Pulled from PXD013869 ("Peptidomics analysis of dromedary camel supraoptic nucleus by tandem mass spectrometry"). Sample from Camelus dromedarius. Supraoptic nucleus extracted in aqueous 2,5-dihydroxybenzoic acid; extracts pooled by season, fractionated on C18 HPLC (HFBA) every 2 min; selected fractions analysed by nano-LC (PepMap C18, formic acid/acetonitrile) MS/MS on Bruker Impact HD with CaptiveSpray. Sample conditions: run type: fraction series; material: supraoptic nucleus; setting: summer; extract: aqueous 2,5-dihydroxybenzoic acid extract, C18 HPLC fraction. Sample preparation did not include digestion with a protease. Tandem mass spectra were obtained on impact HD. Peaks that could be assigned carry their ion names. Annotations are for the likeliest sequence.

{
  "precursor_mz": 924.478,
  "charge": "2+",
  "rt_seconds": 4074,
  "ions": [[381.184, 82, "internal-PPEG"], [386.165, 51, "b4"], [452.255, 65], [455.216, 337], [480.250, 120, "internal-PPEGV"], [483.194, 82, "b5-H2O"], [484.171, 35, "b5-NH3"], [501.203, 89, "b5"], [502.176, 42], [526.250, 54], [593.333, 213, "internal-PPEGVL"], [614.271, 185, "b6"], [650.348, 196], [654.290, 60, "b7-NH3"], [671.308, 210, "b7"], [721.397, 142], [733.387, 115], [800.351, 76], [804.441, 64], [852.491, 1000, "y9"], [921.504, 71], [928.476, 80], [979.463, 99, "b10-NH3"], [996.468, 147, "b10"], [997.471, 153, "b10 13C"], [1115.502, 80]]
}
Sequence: AADQDLGPEVPPEGVLGAL
Estimated confidence: 90%
Theoretical neutral mass: 1846.9313 Da | Intensity explained: 66% | Cleavages seen: 5 of 18 | Protein's organism: Camelus dromedarius | Precursor neutral mass: 1846.941 Da | Residues whose order the peaks leave open: A1-Q4, P8-V10, P11-L19